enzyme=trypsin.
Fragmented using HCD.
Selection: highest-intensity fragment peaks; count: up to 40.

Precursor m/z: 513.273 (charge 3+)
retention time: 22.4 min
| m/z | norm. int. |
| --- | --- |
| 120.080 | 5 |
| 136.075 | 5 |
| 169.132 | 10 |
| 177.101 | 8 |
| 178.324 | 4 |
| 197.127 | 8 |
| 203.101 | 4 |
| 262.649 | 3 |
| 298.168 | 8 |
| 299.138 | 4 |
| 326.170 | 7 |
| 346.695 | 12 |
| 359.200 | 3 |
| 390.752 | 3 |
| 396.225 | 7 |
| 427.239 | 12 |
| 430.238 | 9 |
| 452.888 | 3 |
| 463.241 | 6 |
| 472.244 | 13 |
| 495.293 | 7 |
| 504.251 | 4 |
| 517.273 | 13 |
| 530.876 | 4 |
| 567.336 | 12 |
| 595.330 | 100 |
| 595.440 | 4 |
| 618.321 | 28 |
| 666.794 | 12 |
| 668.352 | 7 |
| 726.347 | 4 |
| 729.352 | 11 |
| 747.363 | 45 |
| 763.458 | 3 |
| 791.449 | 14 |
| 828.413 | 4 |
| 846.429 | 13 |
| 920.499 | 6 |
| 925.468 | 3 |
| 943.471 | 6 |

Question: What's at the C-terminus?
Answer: Serine (S).

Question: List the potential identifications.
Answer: RQAAPAPVETSARPS
ID confidence: 0.99
Alternatives: none

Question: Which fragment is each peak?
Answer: 203.101 y(2)+, 359.200 y(3)+, 430.238 y(4)+, 517.273 y(5)+, 618.321 y(6)+, 747.363 y(7)+, 846.429 y(8)+, 943.471 y(9)+, 472.244 y(9)++, 427.239 b(4)+, 262.649 b(5)++, 595.330 b(6)+, 298.168 b(6)++, 346.695 b(7)++, 791.449 b(8)+, 396.225 b(8)++, 920.499 b(9)+, 668.352 b(13)++, 729.352 y(7)-H2O+, 828.413 y(8)-H2O+, 925.468 y(9)-H2O+, 463.241 y(9)-H2O++, 567.336 a(6)+, 763.458 a(8)+, 169.132 int. PV-CO, 197.127 int. PV, 326.170 int. PVE

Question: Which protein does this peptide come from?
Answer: Tr-type G domain-containing protein (AAT19DRAFT_13326, A0A2T0AE85, Rhodotorula toruloides), residues 222 to 236.